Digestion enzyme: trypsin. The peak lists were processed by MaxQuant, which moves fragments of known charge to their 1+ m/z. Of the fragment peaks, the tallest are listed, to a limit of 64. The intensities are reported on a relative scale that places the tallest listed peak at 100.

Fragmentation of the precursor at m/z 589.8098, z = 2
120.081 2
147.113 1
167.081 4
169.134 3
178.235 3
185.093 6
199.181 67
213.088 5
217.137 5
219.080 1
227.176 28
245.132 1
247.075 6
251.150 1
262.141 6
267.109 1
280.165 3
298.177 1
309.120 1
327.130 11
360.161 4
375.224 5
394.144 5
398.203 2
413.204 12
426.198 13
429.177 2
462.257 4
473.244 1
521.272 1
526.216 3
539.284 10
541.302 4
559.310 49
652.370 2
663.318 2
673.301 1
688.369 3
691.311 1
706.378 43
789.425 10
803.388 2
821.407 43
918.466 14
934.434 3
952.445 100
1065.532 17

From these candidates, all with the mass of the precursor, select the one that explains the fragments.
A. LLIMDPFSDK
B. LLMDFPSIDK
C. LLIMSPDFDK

Answer: B
How many b and y ions does each candidate match? 5 for A, 11 for B and 5 for C.

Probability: 0.99
Marked peaks: y8 (952.445); a2 (199.181); y5 (559.310); y7 (821.407); y6 (706.378); b2 (227.176); y9 (1065.532); PSID internal (413.204); PS internal (185.093); y2 (262.141); MD internal (247.075); LM-CO internal (217.137); MDF internal (394.144); y3 (375.224); y5-H2O (541.302); LMD internal (360.161); PS-H2O internal (167.081); y4 (462.257); PSI-H2O internal (280.165); y6-H2O (688.369); y8-H2O (934.434); immonium F (120.081); y7-H2O (803.388); LM internal (245.132); PSI internal (298.177); y1 (147.113); MD-CO internal (219.080); b4 (473.244)